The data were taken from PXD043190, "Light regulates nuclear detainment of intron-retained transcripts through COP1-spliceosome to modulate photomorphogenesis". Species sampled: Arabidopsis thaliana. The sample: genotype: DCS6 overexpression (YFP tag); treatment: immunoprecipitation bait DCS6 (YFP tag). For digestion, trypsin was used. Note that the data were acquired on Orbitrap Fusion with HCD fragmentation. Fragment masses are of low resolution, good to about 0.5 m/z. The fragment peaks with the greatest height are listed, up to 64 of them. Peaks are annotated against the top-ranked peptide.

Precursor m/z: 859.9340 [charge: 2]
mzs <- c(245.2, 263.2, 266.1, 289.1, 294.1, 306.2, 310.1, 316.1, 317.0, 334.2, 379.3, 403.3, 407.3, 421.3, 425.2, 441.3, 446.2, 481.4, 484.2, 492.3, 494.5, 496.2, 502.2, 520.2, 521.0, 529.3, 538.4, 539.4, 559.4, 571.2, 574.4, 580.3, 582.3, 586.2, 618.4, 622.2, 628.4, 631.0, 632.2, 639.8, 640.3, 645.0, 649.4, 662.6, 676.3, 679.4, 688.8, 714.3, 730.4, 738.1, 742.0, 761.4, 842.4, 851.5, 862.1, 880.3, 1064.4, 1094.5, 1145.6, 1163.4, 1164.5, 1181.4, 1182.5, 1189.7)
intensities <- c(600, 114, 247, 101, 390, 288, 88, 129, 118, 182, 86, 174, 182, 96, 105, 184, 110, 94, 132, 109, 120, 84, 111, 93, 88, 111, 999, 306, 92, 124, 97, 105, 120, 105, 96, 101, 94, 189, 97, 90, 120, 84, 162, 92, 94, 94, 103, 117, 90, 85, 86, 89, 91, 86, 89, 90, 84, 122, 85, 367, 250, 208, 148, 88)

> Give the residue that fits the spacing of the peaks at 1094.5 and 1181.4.
The gap amounts to 86.9; the matching residue is serine (S) at residue mass 87.0.

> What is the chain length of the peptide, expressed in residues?
16 residues long.

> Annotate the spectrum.
245.2 y2
441.3 y4
538.4 y5
334.2 b2
421.3 b3
520.2 b4
649.4 b5
880.3 b8
1094.5 b10
1181.4 b11
316.1 b2-H2O
502.2 b4-H2O
1163.4 b11-H2O
306.2 a2
492.3 a4
539.4 y5+i
1164.5 b11-H2O+i
1182.5 b11+i

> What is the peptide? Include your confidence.
WFSVESGSVDSPPVIL
Assignment confidence: 99%

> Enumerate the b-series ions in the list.
b2, b3, b4, b5, b8, b10 and b11.

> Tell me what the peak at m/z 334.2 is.
The ion observed at m/z 334.2 is b2. It represents the first 2 residues (WF), charge 1+.

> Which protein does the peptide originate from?
AB hydrolase-1 domain-containing protein (AXX17_At4g14470, A0A178UU19), residues 123 to 138 (other genes whose proteins hold it: 5).